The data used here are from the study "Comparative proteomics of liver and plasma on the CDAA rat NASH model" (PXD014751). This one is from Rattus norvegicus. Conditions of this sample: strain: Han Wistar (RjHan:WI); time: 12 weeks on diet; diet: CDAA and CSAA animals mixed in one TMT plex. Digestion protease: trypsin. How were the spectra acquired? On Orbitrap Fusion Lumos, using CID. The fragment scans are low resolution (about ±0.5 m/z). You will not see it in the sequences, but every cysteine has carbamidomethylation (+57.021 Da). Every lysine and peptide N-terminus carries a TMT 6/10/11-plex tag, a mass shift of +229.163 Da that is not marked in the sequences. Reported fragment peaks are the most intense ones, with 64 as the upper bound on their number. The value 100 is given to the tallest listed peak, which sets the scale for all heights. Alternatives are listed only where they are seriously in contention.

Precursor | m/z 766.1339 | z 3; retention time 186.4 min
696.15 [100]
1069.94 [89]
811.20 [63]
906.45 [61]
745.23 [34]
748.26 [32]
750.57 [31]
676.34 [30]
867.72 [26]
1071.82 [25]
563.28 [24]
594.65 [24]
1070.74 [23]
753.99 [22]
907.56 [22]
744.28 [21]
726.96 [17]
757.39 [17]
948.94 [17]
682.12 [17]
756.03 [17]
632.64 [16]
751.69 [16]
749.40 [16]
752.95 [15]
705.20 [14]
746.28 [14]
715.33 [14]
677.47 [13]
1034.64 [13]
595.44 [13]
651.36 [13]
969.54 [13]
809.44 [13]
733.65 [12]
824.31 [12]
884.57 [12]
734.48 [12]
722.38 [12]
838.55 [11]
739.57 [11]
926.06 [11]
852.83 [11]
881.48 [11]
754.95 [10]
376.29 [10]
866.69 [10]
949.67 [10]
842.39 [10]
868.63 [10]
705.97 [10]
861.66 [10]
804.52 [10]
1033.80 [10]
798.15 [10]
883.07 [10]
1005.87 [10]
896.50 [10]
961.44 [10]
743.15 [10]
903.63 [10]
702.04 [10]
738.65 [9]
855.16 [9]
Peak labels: y1 +K 376.29 | y4 +STS 651.36 | y5 +A 722.38 | y6 +S 809.44 | y7 +P 906.45 | y8(2+) +K 632.64 | y11(2+) +PLF 811.20 | y12(2+) +L 867.72 | y13(2+) +Y 948.94 | y14(2+) +L 1005.87 | b3 +GLY 563.28 | b4 +L 676.34 | b8(2+) 696.15 | b4 13C 677.47 | y7 13C 907.56
Best candidate: GLYLPLFKPSASTSK 0.99
Mods: only the fixed ones | Formula: C100[13C]12H181N20[15N]3O27 | Calculated mass: 2295.3811 Da | Error: -0.5 ppm | Share of listed intensity explained: 36% | Measured neutral mass: 2295.380 Da | Peptide ends: one end was not made by the enzyme